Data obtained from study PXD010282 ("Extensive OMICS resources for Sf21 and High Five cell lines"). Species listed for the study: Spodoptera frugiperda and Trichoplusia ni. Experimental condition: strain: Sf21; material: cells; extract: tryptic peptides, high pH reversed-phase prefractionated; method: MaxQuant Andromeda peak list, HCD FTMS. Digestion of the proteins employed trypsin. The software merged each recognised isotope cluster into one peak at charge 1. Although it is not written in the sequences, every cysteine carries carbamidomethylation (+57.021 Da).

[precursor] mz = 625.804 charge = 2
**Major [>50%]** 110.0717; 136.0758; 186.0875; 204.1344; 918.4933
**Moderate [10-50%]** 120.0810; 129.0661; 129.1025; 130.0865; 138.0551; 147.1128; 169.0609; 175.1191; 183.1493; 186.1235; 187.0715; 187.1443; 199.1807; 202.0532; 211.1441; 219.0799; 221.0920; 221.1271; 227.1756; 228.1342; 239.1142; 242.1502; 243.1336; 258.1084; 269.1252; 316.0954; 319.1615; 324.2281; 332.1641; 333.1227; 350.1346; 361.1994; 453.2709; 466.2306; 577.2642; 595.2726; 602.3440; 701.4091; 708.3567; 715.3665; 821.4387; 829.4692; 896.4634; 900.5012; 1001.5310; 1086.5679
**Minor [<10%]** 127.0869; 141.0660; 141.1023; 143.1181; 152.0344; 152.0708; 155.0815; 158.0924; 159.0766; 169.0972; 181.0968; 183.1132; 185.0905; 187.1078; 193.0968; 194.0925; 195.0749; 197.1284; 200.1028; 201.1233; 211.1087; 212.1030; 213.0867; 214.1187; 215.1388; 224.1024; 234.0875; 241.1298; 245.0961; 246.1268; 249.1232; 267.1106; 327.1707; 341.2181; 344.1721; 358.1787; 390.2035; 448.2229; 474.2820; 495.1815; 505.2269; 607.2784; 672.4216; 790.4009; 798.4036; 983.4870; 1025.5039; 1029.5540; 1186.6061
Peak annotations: y1 = 147.1128 | y2 = 204.1344 | y3 = 319.1615 | y4 = 466.2306 | y5 = 595.2726 | y6 = 708.3567 | y7 = 821.4387 | y8 = 918.4933 | b2 = 186.0875 | b3 = 333.1227 | y1-H2O = 129.1025 | y1-NH3 = 130.0865 | y2-H2O = 186.1235 | y2-NH3 = 187.1078 | y4-H2O = 448.2229 | y5-H2O = 577.2642 | y9-CH4SO = 1001.5310 | b2-NH3 = 169.0609 | b3-CH4SO = 269.1252 | b3-NH3 = 316.0954 | b9-CH4SO = 983.4870 | a2 = 158.0924 | internal PLL = 324.2281 | internal M(+15.99)PL = 358.1787 | internal LEF = 390.2035 | internal PLLE = 453.2709 | internal LEFD = 505.2269 | internal PLLEFD = 715.3665 | F immonium = 120.0810
Call: GQM(+15.99)PLLEFDGK
Certainty: 0.90
Chemical formula: C55H87N13O18S | Matched intensity: 44% | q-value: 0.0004 | Stretches of unproven order: G1-Q2